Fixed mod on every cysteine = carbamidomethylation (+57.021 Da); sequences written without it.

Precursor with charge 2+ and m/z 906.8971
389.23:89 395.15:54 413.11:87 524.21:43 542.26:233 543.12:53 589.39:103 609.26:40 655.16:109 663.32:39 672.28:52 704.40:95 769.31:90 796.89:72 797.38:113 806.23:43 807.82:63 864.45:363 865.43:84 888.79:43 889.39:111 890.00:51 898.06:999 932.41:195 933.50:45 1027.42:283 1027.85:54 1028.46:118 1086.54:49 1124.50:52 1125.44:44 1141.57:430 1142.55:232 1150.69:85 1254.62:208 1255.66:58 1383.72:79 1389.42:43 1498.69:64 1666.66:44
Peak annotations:
  389.23 y3 +LEK
  589.39 y5 +SL
  704.40 y6 +D
  864.45 y7 +C
  1027.42 y8 +Y
  1141.57 y9 +N
  1254.62 y10 +L
  1383.72 y11 +E
  1498.69 y12 +D
  672.28 b6
  1666.66 b14
  1124.50 y9-NH3
  413.11 b4-NH3
  542.26 b5-NH3
  655.16 b6-NH3
  769.31 b7-NH3
  932.41 b8-NH3
  898.06 parent-H2O 2+
  543.12 b5-NH3 iso1
  865.43 y7 iso1
  933.50 b8-NH3 iso1
  1125.44 y9-NH3 iso1
  1142.55 y9 iso1
  1255.66 y10 iso1
Putative IDs: {"QGEDELNYCDSLLEK": "99%"}
Modifications: only the fixed ones
Molecular formula: C75H117N19O31S
Precursor error: -4.8 ppm
Matched intensity: 80%
Backbone bonds with an ion: 10 of 14
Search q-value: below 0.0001
Protein match: Uncharacterized protein (AB1Y20_014378, A0AB34IGV5)
Protein positions: 479-493
Protein's organism: Prymnesium parvum
Neutral mass: 1811.780 Da

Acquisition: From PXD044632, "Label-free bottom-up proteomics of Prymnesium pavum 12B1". Species: Prymnesium parvum. Conditions of this sample: strain: 12B1; material: lyophilized cell pellet; extract: tryptic peptides (urea/SDS lysate). Digestion: trypsin. Acquisition: CID on Orbitrap Fusion. Fragment masses are of low resolution, good to about 0.5 m/z.